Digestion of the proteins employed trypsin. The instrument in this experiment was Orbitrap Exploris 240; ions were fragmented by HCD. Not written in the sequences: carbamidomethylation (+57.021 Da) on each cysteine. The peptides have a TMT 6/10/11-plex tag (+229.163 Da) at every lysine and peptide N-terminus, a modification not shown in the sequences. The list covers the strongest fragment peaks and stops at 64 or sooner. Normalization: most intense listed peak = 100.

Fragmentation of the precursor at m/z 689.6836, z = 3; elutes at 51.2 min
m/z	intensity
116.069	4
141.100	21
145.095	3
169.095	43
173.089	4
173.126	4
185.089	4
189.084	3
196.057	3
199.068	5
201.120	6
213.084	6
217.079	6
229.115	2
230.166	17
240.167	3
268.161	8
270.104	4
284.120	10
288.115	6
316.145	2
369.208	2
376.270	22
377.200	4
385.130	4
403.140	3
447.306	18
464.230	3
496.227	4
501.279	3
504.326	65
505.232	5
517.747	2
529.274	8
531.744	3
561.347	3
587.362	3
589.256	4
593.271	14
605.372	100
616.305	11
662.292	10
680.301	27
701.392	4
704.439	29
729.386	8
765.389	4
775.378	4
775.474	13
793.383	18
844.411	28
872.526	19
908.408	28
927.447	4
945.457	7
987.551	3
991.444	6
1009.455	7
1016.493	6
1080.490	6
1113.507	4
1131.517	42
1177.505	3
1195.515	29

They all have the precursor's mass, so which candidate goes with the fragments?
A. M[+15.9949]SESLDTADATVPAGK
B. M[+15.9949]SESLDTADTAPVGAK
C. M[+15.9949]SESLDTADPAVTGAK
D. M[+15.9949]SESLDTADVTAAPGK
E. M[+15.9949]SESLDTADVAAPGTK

Candidate C.

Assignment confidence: 99%
Peaks accounted for:
605.372 y4
504.326 y3
169.095 int(PA)
1131.517 b9-CH4SO
1195.515 b9
704.439 y5
908.408 b6
844.411 b6-CH4SO
680.301 b4
376.270 y1
141.100 int(PA-CO)
872.526 y7
447.306 y2
793.383 b5
230.166 tag ion
593.271 b3
775.474 y6
616.305 b4-CH4SO
662.292 b4-H2O
284.120 int(ADP)
268.161 int(PAV)
729.386 b5-CH4SO
529.274 b3-CH4SO
1009.455 b7
945.457 b7-CH4SO
213.084 int(DP)
991.444 b7-H2O
288.115 int(DTA)
217.079 int(SE)
1080.490 b8
1016.493 b8-CH4SO
201.120 int(SL)
199.068 int(SE-H2O)
765.389 a5
173.126 int(SL-CO)
775.378 b5-H2O
270.104 int(DTA-H2O)
185.089 int(DP-CO)
173.089 int(TA)
377.200 b1
1177.505 b9-H2O
189.084 int(SE-CO)
587.362 y4-H2O
403.140 int(DTAD)
464.230 b2
145.095 int(TA-CO)
987.551 y8
316.145 int(SLD)
229.115 int(LD)
369.208 int(PAVT)